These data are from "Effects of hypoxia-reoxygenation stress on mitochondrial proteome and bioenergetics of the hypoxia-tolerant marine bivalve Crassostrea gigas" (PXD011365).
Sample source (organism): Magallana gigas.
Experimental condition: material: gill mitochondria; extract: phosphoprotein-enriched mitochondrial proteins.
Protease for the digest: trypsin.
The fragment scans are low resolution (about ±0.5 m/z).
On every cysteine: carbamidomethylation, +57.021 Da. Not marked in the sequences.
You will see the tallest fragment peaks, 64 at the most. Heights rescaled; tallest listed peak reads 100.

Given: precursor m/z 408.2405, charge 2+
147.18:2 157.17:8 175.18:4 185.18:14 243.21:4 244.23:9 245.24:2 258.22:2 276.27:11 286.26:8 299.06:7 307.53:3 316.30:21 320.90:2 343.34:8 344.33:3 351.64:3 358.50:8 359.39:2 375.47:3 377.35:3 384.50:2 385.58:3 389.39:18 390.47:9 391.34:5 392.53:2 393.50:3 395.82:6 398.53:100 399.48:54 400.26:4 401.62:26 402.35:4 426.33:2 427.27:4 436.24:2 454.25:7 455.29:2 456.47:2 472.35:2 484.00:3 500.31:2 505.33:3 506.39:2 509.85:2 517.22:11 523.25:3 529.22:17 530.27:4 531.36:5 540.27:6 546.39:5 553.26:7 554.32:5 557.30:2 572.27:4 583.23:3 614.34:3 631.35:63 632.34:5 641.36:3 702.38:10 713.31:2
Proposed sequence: LANQLTR (0.99)
PTMs: none
Theoretical neutral mass: 814.4661 Da
Precursor error: +0.4 ppm
Share of listed intensity explained: 35%
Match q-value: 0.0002
Precursor neutral mass: 814.466 Da
Annotated peaks: 175.18 y1, 276.27 y2, 389.39 y3, 517.22 y4, 631.35 y5, 316.30 y5++, 702.38 y6, 185.18 b2, 299.06 b3, 427.27 b4, 540.27 b5, 641.36 b6, 258.22 y2-H2O, 500.31 y4-NH3, 614.34 y5-NH3, 523.25 b5-NH3, 157.17 a2 or y1-H2O, 632.34 y5 isotope